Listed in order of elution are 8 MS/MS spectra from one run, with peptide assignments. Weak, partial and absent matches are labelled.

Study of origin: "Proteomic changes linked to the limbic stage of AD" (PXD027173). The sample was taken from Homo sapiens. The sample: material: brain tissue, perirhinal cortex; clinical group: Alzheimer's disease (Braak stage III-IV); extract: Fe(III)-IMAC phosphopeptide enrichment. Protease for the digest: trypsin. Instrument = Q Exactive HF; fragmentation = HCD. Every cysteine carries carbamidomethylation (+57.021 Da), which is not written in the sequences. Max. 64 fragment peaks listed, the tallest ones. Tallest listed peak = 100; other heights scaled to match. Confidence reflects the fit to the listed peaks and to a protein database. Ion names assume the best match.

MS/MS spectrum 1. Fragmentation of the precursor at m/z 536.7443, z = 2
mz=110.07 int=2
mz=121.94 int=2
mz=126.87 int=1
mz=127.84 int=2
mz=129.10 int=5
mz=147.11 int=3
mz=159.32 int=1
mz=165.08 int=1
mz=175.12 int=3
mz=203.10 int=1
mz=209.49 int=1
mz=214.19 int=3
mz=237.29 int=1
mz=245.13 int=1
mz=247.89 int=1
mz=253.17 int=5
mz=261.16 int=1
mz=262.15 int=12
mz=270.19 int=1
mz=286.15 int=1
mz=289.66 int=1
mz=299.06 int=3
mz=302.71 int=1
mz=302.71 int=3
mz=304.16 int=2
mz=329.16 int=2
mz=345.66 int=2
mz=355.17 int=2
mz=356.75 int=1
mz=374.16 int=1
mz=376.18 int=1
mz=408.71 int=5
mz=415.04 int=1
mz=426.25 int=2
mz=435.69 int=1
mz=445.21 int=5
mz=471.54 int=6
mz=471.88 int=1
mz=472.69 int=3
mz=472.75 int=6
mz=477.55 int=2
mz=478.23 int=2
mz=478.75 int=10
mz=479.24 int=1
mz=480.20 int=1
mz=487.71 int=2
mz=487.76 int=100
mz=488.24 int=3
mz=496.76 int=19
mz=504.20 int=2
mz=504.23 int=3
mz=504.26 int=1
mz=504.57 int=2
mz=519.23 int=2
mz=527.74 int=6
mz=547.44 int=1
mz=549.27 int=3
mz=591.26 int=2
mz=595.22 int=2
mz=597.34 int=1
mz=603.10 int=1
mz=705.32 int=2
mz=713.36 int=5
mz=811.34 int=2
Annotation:
| m/z | ion |
|---|---|
| 175.12 | y1 +R |
| 262.15 | y2 +S |
| 478.23 | y4 +SE |
| 549.27 | y5 +A |
| 480.20 | y8^2 +RS[Phospho]S |
| 270.19 | b2 +LR |
| 811.34 | b7 |
| 245.13 | y2-17 |
| 705.32 | y7-98 |
| 253.17 | b2-17 |
| 426.25 | b4-98 |
| 713.36 | b7-98 |
| 487.76 | precursor-98^2 |
| 527.74 | precursor-18^2 |
Potential peptides: {"LRS[Phospho]SASESR": "uncertain", "LRSS[Phospho]ASESR": "uncertain"}

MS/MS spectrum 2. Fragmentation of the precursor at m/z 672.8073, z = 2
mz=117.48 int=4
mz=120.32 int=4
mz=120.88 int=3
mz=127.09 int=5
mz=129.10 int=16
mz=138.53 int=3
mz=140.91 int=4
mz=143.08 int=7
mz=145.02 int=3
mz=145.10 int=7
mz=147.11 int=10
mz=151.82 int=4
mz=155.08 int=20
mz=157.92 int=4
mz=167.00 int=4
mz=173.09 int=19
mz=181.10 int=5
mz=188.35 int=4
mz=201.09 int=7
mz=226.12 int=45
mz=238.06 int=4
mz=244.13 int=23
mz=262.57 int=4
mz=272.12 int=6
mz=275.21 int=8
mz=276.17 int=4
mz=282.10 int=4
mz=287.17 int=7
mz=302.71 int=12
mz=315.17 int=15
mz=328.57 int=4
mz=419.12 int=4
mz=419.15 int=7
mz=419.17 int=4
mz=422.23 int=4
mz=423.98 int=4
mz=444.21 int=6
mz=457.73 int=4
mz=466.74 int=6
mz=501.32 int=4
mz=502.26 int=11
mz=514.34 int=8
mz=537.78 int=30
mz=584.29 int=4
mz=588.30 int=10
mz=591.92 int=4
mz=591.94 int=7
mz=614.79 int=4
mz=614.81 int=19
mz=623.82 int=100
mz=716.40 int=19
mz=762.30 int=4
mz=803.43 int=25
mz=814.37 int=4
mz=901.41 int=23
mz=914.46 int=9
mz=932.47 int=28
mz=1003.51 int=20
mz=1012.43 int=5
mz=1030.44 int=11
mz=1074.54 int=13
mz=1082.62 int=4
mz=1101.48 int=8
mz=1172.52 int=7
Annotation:
| m/z | ion |
|---|---|
| 147.11 | y1 +K |
| 275.21 | y2 +K |
| 814.37 | y7 |
| 901.41 | y8 +S |
| 1030.44 | y9 +E |
| 1101.48 | y10 +A |
| 1172.52 | y11 +A |
| 173.09 | b2 +AT |
| 244.13 | b3 +A |
| 315.17 | b4 +A |
| 444.21 | b5 +E |
| 129.10 | y1-18 |
| 514.34 | y5-98 |
| 716.40 | y7-98 |
| 803.43 | y8-98 |
| 932.47 | y9-98 |
| 1012.43 | y9-18 |
| 466.74 | y9-98^2 |
| 1003.51 | y10-98 |
| 502.26 | y10-98^2 |
| 1074.54 | y11-98 |
| 537.78 | y11-98^2 |
| 588.30 | y12-98^2 |
| 155.08 | b2-18 |
| 226.12 | b3-18 |
| 145.10 | a2 |
| 287.17 | a4 |
| 623.82 | precursor-98^2 |
| 143.08 | int. AA |
| 201.09 | int. AE |
| 272.12 | int. AAE |
Potential peptides: {"ATAAESSDGS[Phospho]IKK": "probable", "ATAAESS[Phospho]DGSIKK": "outside chance"}
Mods: phosphorylation on S10
Monoisotopic mass: 1343.5970 Da
Share of listed intensity explained: 76%

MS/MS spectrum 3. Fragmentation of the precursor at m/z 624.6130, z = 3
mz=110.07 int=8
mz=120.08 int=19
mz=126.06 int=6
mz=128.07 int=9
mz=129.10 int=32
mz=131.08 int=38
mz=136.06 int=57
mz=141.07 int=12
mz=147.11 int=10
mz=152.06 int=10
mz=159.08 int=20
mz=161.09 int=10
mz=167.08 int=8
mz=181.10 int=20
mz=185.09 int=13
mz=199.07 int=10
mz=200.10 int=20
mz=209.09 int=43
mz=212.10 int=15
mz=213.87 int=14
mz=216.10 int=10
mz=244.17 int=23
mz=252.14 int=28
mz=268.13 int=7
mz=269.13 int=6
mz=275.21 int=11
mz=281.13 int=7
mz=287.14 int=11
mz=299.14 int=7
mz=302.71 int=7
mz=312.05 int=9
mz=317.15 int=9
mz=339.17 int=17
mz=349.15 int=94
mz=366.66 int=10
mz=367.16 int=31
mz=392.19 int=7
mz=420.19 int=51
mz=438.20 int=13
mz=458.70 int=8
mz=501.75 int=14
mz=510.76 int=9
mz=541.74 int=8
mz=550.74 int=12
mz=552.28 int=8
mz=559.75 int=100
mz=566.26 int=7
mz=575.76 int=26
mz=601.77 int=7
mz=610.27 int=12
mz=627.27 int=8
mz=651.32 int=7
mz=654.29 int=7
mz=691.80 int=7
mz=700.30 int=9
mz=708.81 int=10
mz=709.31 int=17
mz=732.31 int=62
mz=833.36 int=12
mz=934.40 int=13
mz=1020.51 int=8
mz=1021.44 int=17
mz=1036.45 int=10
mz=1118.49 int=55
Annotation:
| m/z | ion |
|---|---|
| 147.11 | y1 +K |
| 244.17 | y2 +P |
| 732.31 | y6 |
| 366.66 | y6^2 |
| 833.36 | y7 +T |
| 934.40 | y8 +T |
| 1021.44 | y9 +S |
| 1118.49 | y10 +P |
| 559.75 | y10^2 |
| 610.27 | y11^2 +T |
| 209.09 | b2 +[Gln->pyro-Glu]-QP |
| 367.16 | b4 +AS |
| 438.20 | b5 +A |
| 566.26 | b6 +Q |
| 129.10 | y1-18 |
| 458.70 | y8-18^2 |
| 1020.51 | y10-98 |
| 510.76 | y10-98^2 |
| 550.74 | y10-18^2 |
| 708.81 | y13-18^2 |
| 709.31 | y13-17^2 |
| 349.15 | b4-18 |
| 420.19 | b5-18 |
| 181.10 | a2 |
| 252.14 | a3 |
| 339.17 | a4 |
| 131.08 | int. AS-28 |
| 141.07 | int. AS-18 |
| 159.08 | int. AS |
| 167.08 | int. PS-18 |
| 185.09 | int. PS |
| 200.10 | int. AQ |
| 216.10 | int. QS |
| 269.13 | int. SAQ-18 |
| 287.14 | int. SAQ |
| 299.14 | int. QST-18 |
| 317.15 | int. QST |
| 110.07 | immonium H |
Potential peptides: {"[Gln->pyro-Glu]-QPASAQSTPSTTPHSS[Phospho]PK": "favoured", "[Gln->pyro-Glu]-QPASAQSTPSTTPHS[Phospho]SPK": "outside chance"}

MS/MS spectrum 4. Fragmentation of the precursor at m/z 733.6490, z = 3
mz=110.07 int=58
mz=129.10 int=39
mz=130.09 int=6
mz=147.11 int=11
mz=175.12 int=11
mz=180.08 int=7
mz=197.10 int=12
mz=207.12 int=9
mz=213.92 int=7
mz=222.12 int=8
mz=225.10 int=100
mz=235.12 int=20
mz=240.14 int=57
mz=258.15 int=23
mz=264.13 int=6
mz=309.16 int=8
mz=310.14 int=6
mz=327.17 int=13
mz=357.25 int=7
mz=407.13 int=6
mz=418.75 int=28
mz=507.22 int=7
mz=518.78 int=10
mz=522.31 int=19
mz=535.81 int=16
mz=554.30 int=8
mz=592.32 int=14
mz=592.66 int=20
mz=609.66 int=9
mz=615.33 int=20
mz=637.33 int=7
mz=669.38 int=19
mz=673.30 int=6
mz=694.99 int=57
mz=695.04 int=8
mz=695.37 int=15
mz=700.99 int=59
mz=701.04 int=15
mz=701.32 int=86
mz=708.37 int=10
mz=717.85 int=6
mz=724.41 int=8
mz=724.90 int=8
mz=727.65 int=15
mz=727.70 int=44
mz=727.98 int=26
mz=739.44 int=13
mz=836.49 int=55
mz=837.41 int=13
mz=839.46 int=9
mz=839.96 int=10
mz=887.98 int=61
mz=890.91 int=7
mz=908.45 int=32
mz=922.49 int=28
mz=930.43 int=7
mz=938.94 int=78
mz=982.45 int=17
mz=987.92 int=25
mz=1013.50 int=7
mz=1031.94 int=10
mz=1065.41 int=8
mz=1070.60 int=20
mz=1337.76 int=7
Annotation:
| m/z | ion |
|---|---|
| 175.12 | y1 +R |
| 522.31 | y4 +AYI |
| 637.33 | y5 +D |
| 708.37 | y6 +A |
| 837.41 | y7 +E |
| 908.45 | y8 +A |
| 518.78 | y9^2 +K |
| 554.30 | y10^2 +A |
| 987.92 | y17^2 |
| 225.10 | b2 +HS |
| 717.85 | y13-98^2 |
| 938.94 | y17-98^2 |
| 982.45 | y18-98^2 |
| 1065.41 | b10-98 |
| 197.10 | a2 |
| 700.99 | precursor-98^3 |
| 727.65 | precursor-18^3 |
| 110.07 | immonium H |
| 701.32 | precursor-98^3 M+1 |
| 727.98 | precursor-18^3 M+1 |
Potential peptides: {"HSPTEDEES[Phospho]AKAEADAYIR": "probable", "HSPT[Phospho]EDEESAKAEADAYIR": "outside chance"}
Mods: phosphorylation on S9
Monoisotopic mass: 2197.9165 Da
Share of listed intensity explained: 44%

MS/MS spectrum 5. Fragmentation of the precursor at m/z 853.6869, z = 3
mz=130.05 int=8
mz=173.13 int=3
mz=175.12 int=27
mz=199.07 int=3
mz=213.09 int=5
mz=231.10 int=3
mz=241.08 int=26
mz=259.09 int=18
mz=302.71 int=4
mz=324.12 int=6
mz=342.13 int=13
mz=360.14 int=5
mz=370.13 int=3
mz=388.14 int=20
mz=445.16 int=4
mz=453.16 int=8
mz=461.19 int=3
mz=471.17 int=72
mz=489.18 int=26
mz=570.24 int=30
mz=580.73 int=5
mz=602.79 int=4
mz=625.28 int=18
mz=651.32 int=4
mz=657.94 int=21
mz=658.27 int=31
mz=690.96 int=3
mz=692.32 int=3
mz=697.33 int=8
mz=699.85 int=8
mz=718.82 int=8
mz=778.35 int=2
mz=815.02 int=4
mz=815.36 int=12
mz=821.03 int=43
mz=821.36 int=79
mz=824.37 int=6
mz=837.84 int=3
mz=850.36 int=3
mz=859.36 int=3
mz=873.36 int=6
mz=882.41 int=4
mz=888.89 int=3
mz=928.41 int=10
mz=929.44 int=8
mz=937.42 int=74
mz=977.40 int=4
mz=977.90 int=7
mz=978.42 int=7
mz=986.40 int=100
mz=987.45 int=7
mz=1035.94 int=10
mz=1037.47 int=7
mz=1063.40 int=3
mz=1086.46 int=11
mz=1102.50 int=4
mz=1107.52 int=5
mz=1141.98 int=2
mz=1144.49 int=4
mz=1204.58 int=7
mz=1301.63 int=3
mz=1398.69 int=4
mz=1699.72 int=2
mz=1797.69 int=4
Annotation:
| m/z | ion |
|---|---|
| 175.12 | y1 +R |
| 697.33 | y5 |
| 882.41 | y7 +GQ |
| 1107.52 | y9 +PQ |
| 1204.58 | y10 +P |
| 602.79 | y10^2 |
| 1301.63 | y11 +P |
| 651.32 | y11^2 |
| 1398.69 | y12 +P |
| 699.85 | y12^2 |
| 199.07 | b2-98 |
| 625.28 | b6-98 |
| 1063.40 | b10-98 |
| 821.03 | precursor-98^3 |
| 821.36 | precursor-98^3 M+1 |
Potential peptides: {"S[Phospho]EETVPEAAS[Phospho]PPPPQGQPYFDR": "favoured", "SEET[Phospho]VPEAAS[Phospho]PPPPQGQPYFDR": "outside chance"}

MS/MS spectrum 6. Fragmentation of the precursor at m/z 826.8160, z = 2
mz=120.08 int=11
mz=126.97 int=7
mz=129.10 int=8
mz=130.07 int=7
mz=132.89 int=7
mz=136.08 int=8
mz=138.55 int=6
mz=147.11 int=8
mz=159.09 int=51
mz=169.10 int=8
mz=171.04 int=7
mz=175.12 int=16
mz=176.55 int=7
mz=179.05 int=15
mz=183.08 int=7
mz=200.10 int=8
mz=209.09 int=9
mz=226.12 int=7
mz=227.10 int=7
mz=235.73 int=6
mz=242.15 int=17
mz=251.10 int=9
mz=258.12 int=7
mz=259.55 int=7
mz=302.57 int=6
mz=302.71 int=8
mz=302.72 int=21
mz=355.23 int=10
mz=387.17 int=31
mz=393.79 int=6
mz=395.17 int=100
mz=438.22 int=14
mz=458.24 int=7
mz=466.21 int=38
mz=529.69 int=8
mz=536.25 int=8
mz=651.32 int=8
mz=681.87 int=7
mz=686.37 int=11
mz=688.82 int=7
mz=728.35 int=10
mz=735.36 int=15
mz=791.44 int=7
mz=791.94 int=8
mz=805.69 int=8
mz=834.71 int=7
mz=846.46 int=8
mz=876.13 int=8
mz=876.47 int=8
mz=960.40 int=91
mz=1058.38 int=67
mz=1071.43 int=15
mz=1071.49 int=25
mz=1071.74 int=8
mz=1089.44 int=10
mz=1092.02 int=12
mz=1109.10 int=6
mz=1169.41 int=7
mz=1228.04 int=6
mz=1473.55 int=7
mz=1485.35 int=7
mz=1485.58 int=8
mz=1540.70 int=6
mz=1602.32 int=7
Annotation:
| m/z | ion |
|---|---|
| 147.11 | y1 +K |
| 1058.38 | y8 |
| 529.69 | y8^2 |
| 209.09 | b2 +[Gln->pyro-Glu]-QP |
| 395.17 | b3 +W |
| 466.21 | b4 +A |
| 129.10 | y1-18 |
| 960.40 | y8-98 |
| 1089.44 | y9-98 |
| 1169.41 | y9-18 |
| 438.22 | a4 |
| 227.10 | int. EP |
| 258.12 | int. WA |
| 387.17 | int. WAE |
| 159.09 | immonium W |
Potential peptides: {"[Gln->pyro-Glu]-QPWAEPEEMS[Phospho]EEK": "probable"}
Mods: cyclisation to pyroglutamate on the N-terminus and phosphorylation on S10
Monoisotopic mass: 1651.6113 Da
Share of listed intensity explained: 50%
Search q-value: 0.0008

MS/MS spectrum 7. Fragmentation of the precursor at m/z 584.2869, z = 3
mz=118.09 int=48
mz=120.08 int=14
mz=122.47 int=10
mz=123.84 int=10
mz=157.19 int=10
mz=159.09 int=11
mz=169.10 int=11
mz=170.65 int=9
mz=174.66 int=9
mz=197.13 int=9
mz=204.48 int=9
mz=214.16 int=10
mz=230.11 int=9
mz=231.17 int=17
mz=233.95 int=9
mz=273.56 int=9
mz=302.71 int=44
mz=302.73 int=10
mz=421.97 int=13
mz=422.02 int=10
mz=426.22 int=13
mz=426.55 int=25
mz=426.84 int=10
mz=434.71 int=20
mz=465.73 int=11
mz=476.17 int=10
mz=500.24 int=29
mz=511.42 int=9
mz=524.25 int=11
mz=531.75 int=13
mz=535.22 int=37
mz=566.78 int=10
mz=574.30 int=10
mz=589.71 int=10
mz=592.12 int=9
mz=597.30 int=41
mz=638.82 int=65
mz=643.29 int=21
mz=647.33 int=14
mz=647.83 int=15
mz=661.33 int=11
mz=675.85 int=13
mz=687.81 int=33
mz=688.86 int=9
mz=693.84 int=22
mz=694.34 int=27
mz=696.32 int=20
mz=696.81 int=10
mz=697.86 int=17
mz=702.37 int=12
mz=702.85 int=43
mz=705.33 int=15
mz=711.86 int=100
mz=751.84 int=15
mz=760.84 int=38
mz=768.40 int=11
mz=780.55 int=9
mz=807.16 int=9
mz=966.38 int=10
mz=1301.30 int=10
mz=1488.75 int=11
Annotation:
| m/z | ion |
|---|---|
| 118.09 | y1 +V |
| 231.17 | y2 +I |
| 1488.75 | y13 |
| 643.29 | b5 |
| 696.81 | b12^2 |
| 760.84 | b13^2 +Q |
| 597.30 | b11-98^2 |
| 647.83 | b12-98^2 |
| 687.81 | b12-18^2 |
| 711.86 | b13-98^2 |
| 751.84 | b13-18^2 |
| 768.40 | b14-98^2 |
| 120.08 | immonium F |
Potential peptides: {"FDDHKGPTIS[Phospho]LTQIV": "favoured", "FDDHKGPT[Phospho]ISLTQIV": "outside chance"}

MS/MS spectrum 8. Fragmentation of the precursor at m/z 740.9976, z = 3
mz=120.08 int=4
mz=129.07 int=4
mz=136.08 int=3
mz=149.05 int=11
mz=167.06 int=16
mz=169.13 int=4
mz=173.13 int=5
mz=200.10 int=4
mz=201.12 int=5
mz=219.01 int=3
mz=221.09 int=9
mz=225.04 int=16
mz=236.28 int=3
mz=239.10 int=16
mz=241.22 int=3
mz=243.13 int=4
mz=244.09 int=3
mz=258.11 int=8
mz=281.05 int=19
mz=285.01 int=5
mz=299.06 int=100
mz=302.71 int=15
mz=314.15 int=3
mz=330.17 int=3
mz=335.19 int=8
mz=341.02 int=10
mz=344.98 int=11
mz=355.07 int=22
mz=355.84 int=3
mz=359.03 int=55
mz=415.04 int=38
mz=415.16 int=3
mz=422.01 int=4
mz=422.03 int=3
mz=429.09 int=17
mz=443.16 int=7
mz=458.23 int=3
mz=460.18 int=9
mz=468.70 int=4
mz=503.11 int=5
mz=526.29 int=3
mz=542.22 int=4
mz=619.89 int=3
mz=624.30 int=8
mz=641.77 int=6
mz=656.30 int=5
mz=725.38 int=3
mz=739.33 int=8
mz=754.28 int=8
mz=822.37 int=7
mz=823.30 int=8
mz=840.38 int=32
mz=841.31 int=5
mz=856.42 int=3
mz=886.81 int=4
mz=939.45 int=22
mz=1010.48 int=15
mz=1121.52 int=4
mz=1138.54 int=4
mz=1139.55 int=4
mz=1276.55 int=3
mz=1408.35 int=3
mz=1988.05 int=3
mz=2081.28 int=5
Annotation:
| m/z | ion |
|---|---|
| 335.19 | y3 +TSK |
| 624.30 | y6 +SAM |
| 739.33 | y7 +D |
| 840.38 | y8 +T |
| 939.45 | y9 +V |
| 1010.48 | y10 +A |
| 1138.54 | y11 +Q |
| 244.09 | b2 +QD |
| 754.28 | b6 |
| 841.31 | b7 +S |
| 822.37 | y8-18 |
| 1121.52 | y11-17 |
| 460.18 | b4-98 |
| 656.30 | b6-98 |
| 823.30 | b7-18 |
| 856.42 | b8-98 |
| 330.17 | int. SLE |
| 458.23 | int. SLEQ |
| 526.29 | int. PVSLE |
| 120.08 | immonium F |
| 1139.55 | y11 M+1 |
Potential peptides: {"QDS[Phospho]FPVSLEQAVTDSAMTSK": "secure"}
Mods: phosphorylation on S3
Monoisotopic mass: 2219.9657 Da
Share of listed intensity explained: 26%
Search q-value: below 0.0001